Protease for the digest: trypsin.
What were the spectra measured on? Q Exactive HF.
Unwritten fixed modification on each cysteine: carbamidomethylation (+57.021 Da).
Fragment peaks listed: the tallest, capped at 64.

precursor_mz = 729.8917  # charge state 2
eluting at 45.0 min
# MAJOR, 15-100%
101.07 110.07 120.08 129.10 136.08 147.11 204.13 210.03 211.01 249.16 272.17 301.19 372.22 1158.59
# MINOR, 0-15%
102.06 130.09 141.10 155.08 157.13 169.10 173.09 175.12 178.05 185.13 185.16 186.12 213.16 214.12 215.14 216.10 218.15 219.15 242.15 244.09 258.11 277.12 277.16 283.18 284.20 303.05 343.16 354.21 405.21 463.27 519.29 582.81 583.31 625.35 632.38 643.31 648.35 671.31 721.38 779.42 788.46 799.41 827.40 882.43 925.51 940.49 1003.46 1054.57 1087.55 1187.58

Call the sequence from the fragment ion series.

A precursor at m/z 729.8917 with charge 2+ means a neutral mass of 1457.769 Da.

y ladder, starting at 19.018 for water plus a proton, read from the C-terminus:
y1 147.11: +128.09 = K
y2 204.13: +57.02 = G
y3 301.19: +97.06 = P
y4 372.22: +71.03 = A
y5 519.29: +147.07 = F
y6 632.38: +113.09 = L/I
y8 788.46: +156.08 = a mass that would fit G + V
y9 925.51: +137.05 = H
y10 1054.57: +129.06 = E
From: last y ion; to: whole peptide (MH+); difference: 404.21 = an unread stretch

The b series is read from the N-terminus and starts from a proton (1.007):
b2 277.16: +276.15 = a mass that would fit L/I + Y
b3 405.21: +128.05 = Q
b5 671.31: +266.10 = a mass that would fit E + H
b ion 827.40: +156.09 = a mass that would fit R, or G + V
b ion 940.49: +113.09 = L/I
b ion 1087.55: +147.06 = F
b ion 1158.59: +71.04 = A
Beyond the last b ion, up to the whole peptide (MH+, less water): 282.18 = an unread stretch

These singly charged ions give only part of the sequence: <gap 276.15>QEH<gap 156.09>LFAPGK. L is written for L/I.

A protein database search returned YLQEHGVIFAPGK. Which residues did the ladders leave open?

The gap of 276.15 is YL, calculated 276.147.
The gap of 156.09 is GV, calculated 156.090.
Whole peptide: calculated 1457.767 Da, measured 1457.769.

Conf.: high, 99%
Identified fragments: y3 at 301.19; Imm-Y at 136.08; y1-H2O at 129.10; y1 at 147.11; a2 at 249.16; y2 at 204.13; Imm-F at 120.08; Imm-Q at 101.07; b10 at 1158.59; Imm-H at 110.07; y4 at 372.22; b9 at 1087.55; y1-NH3 at 130.09; b7 at 827.40; internal VI-CO at 185.16; b8 at 940.49; y8 at 788.46; a7 at 799.41; y2-H2O at 186.12; y3-H2O at 283.18; b2 at 277.16; y9 at 925.51; internal QE at 258.11; y11-NH3++ at 583.31; internal AP at 169.10; y5 at 519.29; y12++ at 648.35; y6 at 632.38; b5 at 671.31; internal PG at 155.08; internal VI at 213.16; precursor-NH3++ at 721.38; y4-H2O at 354.21; y10 at 1054.57; internal LQ at 242.15; Imm-E at 102.06; y11-H2O++ at 582.81; y9++ at 463.27; internal AP-CO at 141.10; b3 at 405.21